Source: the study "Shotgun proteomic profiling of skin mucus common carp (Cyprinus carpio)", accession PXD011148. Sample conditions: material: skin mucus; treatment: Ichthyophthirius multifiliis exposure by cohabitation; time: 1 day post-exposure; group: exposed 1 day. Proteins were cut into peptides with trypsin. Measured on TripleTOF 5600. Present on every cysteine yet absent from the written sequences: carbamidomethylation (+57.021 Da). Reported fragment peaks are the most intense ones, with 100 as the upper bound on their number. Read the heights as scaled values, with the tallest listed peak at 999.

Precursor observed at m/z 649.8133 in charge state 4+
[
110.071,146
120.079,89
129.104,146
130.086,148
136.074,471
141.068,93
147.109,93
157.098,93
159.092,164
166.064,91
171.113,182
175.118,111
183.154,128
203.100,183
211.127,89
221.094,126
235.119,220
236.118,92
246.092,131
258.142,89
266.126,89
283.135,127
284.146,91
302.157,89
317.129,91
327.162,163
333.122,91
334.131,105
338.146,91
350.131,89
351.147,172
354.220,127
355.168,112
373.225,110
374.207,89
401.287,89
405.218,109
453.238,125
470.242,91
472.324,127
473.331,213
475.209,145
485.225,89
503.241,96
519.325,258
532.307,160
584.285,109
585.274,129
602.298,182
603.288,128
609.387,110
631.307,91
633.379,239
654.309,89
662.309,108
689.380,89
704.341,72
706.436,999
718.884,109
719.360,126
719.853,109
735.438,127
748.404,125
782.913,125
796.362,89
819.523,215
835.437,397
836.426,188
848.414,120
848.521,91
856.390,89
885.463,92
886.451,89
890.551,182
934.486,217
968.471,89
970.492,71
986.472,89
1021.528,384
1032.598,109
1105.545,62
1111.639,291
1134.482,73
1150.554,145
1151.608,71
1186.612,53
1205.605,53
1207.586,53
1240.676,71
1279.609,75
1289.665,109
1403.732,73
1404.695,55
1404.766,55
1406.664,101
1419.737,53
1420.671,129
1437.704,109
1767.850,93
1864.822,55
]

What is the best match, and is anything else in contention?
#1 VAMNSVINGSWGTEESVSDNPFKK: 0.99

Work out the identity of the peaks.
120.079	imm. F
129.104	y1-H2O+
130.086	y1-NH3+
159.092	imm. W
171.113	b2+
284.146	b3-H2O+
302.157	b3+
317.129	int. AMN
333.122	int. MNS
373.225	int. PFK
485.225	b5-H2O+
503.241	b5+
519.325	y4+
584.285	b6-H2O+
585.274	b6-NH3+
602.298	b6+
631.307	y11-H2O++
633.379	y5+
719.360	y13++
748.404	y6+
835.437	y7+
886.451	b9+
934.486	y8+
1021.528	y9+
1150.554	y10+
1279.609	y11+
1420.671	y13-NH3+
1437.704	y13+
1767.850	y16+
1864.822	y17-NH3+

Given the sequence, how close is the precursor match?
The calculated m/z equals 649.8142; accordingly, the error equals -1.3 ppm.

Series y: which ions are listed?
y4, y5, y6, y7, y8, y9, y10, y11, y13 and y16.